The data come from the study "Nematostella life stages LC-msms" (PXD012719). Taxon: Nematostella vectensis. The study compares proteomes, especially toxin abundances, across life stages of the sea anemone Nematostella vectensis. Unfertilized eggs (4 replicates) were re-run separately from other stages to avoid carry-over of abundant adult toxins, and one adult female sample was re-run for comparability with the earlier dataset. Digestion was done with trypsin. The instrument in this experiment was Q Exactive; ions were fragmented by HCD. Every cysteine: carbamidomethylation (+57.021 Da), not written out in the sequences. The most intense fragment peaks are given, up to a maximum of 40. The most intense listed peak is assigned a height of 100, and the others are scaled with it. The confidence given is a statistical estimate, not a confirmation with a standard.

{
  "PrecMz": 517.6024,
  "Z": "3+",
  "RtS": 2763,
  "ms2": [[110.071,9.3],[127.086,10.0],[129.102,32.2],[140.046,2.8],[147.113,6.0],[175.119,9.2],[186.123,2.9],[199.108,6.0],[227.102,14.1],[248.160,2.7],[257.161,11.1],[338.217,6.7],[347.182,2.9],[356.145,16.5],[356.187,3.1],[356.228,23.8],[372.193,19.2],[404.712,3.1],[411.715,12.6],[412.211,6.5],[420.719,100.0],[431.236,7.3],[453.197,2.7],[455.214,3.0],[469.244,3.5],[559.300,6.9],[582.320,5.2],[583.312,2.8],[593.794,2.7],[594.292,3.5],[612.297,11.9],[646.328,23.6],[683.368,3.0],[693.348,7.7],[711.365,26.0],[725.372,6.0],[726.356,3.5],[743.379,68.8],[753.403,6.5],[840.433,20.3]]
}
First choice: AGKVPEEPPSQQQR (near certain)
Mods: none
Monoisotopic mass: 1549.7849 Da
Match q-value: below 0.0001
Protein: Immunoglobulin-binding protein 1 (NEMVEDRAFT_v1g238312, A7RHJ2)
Residues: 221-234
Organism: Nematostella vectensis
Ions assigned:
175.12 → y1
186.12 → GK internal
199.11 → PE-28 internal
227.10 → PE internal
257.16 → b3
338.22 → b4-18
347.18 → b7-18(2+)
356.15 → PEE internal
356.19 → b7(2+)
356.23 → b4
372.19 → y6(2+)
404.71 → b8(2+)
411.72 → y7-18(2+)
412.21 → y7-17(2+)
420.72 → y7(2+)
431.24 → y3
453.20 → PEEP internal
455.21 → VPEE internal
559.30 → y4
582.32 → b6
646.33 → y5
683.37 → a7
693.35 → b7-18
711.37 → b7
725.37 → y6-18
726.36 → y6-17
743.38 → y6
840.43 → y7